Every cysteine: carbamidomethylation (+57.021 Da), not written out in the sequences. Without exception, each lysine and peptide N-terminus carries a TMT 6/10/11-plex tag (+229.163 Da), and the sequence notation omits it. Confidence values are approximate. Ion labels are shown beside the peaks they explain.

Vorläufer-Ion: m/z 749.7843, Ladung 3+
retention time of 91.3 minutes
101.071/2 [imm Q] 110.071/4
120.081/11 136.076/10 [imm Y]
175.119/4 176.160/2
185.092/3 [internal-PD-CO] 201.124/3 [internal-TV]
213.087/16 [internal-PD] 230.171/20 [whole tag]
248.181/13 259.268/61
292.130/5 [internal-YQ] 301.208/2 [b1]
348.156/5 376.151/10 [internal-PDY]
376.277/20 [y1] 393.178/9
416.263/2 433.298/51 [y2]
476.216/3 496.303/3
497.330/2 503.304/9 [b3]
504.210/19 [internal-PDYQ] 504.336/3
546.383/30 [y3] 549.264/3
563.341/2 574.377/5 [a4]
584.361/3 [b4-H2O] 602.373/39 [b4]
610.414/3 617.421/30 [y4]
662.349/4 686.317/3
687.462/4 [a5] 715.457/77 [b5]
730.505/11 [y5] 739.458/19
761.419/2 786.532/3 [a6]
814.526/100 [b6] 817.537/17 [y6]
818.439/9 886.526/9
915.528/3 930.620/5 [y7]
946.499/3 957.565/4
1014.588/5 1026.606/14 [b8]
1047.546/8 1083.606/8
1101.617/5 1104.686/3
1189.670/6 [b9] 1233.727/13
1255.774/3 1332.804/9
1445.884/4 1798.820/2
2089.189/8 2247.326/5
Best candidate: ATTVIVPDYQLSLAIGK, 99%
PTMs: only the fixed ones; Precursor mass error: +0.8 ppm; Bonds covered: 14 of 16; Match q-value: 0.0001; Source protein: Transcription termination/antitermination protein NusA (nusA, P32727); Precursor neutral mass: 2246.331 Da; Residues the ladder does not order: P7-D8

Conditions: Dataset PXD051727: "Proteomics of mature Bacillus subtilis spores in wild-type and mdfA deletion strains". Species sampled: Bacillus subtilis PY79. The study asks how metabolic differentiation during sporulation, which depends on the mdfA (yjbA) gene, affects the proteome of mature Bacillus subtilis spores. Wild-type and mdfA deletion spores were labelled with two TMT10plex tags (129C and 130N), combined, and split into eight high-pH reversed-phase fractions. Sample conditions: strain: PY79; material: mature spores; extract: high pH reversed-phase peptide fraction; fraction: 6. Enzymatic digestion was performed using trypsin. The instrument was Orbitrap Fusion.